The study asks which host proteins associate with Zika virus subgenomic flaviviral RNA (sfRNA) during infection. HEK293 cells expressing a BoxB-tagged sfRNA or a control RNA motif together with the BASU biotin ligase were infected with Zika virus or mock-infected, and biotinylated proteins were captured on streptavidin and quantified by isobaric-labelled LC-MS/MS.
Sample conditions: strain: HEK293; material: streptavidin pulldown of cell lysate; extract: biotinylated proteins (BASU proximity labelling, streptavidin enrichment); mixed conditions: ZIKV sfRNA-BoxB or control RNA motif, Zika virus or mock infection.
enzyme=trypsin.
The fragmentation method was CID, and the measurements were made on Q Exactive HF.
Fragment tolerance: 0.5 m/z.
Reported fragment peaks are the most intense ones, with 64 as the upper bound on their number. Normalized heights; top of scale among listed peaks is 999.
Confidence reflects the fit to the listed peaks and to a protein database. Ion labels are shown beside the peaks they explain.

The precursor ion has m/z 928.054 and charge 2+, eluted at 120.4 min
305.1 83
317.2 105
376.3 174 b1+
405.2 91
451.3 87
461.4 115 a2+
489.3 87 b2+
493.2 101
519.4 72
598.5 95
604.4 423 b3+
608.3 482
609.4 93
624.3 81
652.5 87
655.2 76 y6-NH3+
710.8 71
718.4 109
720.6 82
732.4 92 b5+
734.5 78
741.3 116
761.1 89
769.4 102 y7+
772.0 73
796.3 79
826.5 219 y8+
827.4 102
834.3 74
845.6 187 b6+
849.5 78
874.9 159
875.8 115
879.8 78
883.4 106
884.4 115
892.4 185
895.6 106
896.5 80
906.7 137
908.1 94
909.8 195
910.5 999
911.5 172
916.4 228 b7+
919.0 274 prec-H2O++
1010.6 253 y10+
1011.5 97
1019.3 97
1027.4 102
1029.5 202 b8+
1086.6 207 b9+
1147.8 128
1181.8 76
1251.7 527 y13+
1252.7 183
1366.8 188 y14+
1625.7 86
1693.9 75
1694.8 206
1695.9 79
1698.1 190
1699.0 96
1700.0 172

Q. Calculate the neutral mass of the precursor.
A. M = (m/z − 1.00728) × 2 = 1854.093 Da.

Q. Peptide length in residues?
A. A total of 16 residues.

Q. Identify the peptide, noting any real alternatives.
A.
1. (tmtpro)-ALDAGLALGPSSPLLR, 99%

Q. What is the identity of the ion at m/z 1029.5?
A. The peak at m/z 1029.5 comes from b8+, that is, the first 8 residues (ALDAGLAL), charge 1+.

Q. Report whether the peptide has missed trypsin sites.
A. None.